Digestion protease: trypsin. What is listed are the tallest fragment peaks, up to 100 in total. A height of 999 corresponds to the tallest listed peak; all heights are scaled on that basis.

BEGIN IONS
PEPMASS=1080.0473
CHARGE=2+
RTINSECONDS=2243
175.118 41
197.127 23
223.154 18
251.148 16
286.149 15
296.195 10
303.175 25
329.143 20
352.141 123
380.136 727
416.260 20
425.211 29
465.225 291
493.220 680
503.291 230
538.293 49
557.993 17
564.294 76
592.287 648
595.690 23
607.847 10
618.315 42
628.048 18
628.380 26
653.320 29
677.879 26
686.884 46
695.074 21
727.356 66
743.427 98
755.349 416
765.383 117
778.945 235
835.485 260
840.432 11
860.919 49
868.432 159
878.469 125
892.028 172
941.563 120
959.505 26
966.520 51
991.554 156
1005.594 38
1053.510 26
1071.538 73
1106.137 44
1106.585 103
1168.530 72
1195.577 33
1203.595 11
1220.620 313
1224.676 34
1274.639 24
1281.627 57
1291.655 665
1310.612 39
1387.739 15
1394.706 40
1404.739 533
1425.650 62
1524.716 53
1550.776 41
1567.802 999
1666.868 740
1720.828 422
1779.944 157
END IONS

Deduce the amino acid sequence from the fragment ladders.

Since the precursor at m/z 1080.0473 has charge 2+, its neutral mass is 2158.080 Da.

With water plus a proton (19.018) as the starting point, the y ladder from the C-terminus reads:
y1 175.118: +156.100 = R
y2 303.175: +128.057 = Q
y3 416.260: +113.085 = L/I
y4 503.291: +87.031 = S
y5 618.315: +115.024 = D
y6 765.383: +147.068 = F
y7 878.469: +113.086 = L/I
y8 991.554: +113.085 = L/I
y9 1106.585: +115.031 = D
y10 1220.620: +114.035 = N
y11 1291.655: +71.035 = A
y12 1404.739: +113.084 = L/I
y13 1567.802: +163.063 = Y
y14 1666.868: +99.066 = V
y15 1779.944: +113.076 = L/I
What is left from the last y ion to MH+: 379.14 = residues left unassigned

Reading the b ions from the N-terminus, with a proton (1.007) as the start:
b? 380.136: +379.129 = residues left unassigned
b? 493.220: +113.084 = L/I
b? 592.287: +99.067 = V
b? 755.349: +163.062 = Y
b? 868.432: +113.083 = L/I
b? 1053.510: +185.078 = maybe A + N, or G + Q; order not shown
b? 1168.530: +115.020 = D
b? 1281.627: +113.097 = L/I
b? 1394.706: +113.079 = L/I

So far the sequence reads <379.129>LVYLANDLLFDSLQR, with masses in place of the unread parts. L stands for leucine or isoleucine, which have the same mass.

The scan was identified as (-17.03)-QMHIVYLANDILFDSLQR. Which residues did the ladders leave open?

Gap 379.129 -> (-17.03)-QMH (379.131)
The peptide's calculated mass is 2158.088 Da.

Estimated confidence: 99%
Annotation:
m/z 175.118: y1+
m/z 223.154: HI-CO internal
m/z 251.148: HI internal
m/z 286.149: y2-NH3+
m/z 303.175: y2+
m/z 352.141: a3+
m/z 380.136: b3+
m/z 416.260: y3+
m/z 465.225: a4+
m/z 493.220: b4+
m/z 503.291: y4+
m/z 564.294: a5+
m/z 592.287: b5+
m/z 618.315: y5+
m/z 727.356: a6+
m/z 755.349: b6+
m/z 765.383: y6+
m/z 840.432: a7+
m/z 868.432: b7+
m/z 878.469: y7+
m/z 991.554: y8+
m/z 1053.510: b9+
m/z 1071.538: p-NH3++
m/z 1106.585: y9+
m/z 1168.530: b10+
m/z 1203.595: y10-NH3+
m/z 1220.620: y10+
m/z 1274.639: y11-NH3+
m/z 1281.627: b11+
m/z 1291.655: y11+
m/z 1394.706: b12+
m/z 1404.739: y12+
m/z 1550.776: y13-NH3+
m/z 1567.802: y13+
m/z 1666.868: y14+
m/z 1779.944: y15+